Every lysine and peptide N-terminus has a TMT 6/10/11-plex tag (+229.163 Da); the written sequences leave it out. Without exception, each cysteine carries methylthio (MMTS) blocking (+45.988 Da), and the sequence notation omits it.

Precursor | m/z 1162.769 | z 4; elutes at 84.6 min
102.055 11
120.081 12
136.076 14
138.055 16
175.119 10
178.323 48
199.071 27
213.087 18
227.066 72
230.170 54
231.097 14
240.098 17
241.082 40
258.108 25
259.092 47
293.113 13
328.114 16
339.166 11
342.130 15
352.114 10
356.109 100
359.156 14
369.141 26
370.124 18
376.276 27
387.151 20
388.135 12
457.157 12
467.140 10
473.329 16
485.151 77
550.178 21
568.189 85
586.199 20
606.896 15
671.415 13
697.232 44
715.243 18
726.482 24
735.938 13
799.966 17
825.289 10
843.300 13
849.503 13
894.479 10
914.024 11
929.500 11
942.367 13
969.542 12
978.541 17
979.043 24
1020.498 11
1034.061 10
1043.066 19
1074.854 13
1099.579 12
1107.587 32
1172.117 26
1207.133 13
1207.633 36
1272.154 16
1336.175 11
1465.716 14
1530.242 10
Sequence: M(+15.99)S(+79.97)DEET(+79.97)EQVEEEAQEEEVQEEAPEPEEKPRPK (confidence 60%)
Measured neutral mass: 4647.047 Da
Ion assignments: 102.055 (Imm-E) | 230.170 (whole tag) | 376.276 (y1) | 473.329 (y2) | 606.896 (y6²⁺) | 671.415 (y7²⁺) | 726.482 (y4)

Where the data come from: Sampled organism(s): Mus musculus. Sample details: strain: C57BL/6J; material: quadriceps muscle; extract: TiO2 phosphopeptide enrichment (acetyl-lysine flow-through); sex: male; mixed groups: young, aged, aged + Corylin, pooled reference. Protein cleavage by trypsin. MS instrument: Orbitrap Fusion Lumos.